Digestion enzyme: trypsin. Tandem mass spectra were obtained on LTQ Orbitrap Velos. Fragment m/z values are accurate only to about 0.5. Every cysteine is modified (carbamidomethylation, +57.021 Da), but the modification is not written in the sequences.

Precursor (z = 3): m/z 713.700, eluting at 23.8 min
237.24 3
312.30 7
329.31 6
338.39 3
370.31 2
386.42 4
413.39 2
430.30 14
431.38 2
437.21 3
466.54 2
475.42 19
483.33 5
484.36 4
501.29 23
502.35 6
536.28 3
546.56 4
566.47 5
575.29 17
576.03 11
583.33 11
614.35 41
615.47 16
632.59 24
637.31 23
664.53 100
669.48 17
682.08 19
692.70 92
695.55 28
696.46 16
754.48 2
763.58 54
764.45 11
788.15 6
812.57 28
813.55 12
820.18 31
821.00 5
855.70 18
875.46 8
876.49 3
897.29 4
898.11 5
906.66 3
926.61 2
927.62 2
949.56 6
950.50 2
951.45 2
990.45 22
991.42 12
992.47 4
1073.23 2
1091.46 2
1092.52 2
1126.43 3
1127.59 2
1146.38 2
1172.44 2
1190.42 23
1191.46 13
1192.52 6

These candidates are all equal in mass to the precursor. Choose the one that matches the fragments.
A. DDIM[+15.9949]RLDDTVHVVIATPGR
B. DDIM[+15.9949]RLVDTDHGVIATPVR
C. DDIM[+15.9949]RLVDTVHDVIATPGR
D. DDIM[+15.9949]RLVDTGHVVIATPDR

A
Matched b and y ions by option: 19 for A, 9 for B, 10 for C and 6 for D.

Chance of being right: 99%
Peaks accounted for: 664.53 b11^2 | 763.58 b13^2 | 614.35 y6 | 820.18 b14^2 | 812.57 y8 | 1190.42 b10 | 501.29 y5 | 990.45 b8 | 475.42 y9^2 | 855.70 b15^2 | 575.29 y11^2 | 615.47 y6 iso1 | 430.30 y4 | 1191.46 b10 iso1 | 991.42 b8 iso1 | 813.55 y8 iso1 | 875.46 b7 | 329.31 y3 | 502.35 y5 iso1 | 949.56 y9 | 483.33 y5-H2O | 566.47 y11-H2O^2 | 876.49 b7 iso1 | 1091.46 b9 | 754.48 b13-H2O^2 | 950.50 y9 iso1 | 431.38 y4 iso1 | 1092.52 b9 iso1